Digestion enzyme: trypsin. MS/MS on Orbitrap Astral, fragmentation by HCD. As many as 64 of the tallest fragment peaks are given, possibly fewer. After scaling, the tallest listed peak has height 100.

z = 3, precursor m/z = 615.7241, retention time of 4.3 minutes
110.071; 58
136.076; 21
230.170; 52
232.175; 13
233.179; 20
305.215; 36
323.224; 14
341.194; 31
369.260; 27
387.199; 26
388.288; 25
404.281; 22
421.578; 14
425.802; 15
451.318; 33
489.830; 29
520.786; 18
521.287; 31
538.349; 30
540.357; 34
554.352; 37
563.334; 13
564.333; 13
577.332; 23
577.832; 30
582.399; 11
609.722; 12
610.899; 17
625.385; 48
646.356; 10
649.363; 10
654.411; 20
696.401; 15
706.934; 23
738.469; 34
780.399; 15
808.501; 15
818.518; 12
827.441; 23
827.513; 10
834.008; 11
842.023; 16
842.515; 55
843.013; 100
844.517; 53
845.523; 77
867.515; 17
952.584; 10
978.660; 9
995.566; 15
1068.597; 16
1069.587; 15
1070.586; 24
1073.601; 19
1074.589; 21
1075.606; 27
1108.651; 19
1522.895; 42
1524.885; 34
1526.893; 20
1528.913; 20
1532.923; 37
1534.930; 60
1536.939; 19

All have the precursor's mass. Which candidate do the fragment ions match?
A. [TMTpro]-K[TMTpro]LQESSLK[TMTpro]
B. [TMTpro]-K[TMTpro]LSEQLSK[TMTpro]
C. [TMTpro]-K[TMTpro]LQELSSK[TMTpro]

Candidate C.

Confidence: very high
Peak assignments: 451.318 (y(1) +K[TMTpro]), 538.349 (y(2) +S), 625.385 (y(3) +S), 738.469 (y(4) +L), 867.515 (y(5) +E), 995.566 (y(6) +Q), 1108.651 (y(7) +L), 369.260 (b(1)(2+) +[TMTpro]-K[TMTpro]), 425.802 (b(2)(2+) +L), 978.660 (b(3) +Q), 489.830 (b(3)(2+)), 554.352 (b(4)(2+) +E), 610.899 (b(5)(2+) +L), 654.411 (b(6)(2+) +S), 609.722 (precursor-18(3+)), 305.215 (intact tag)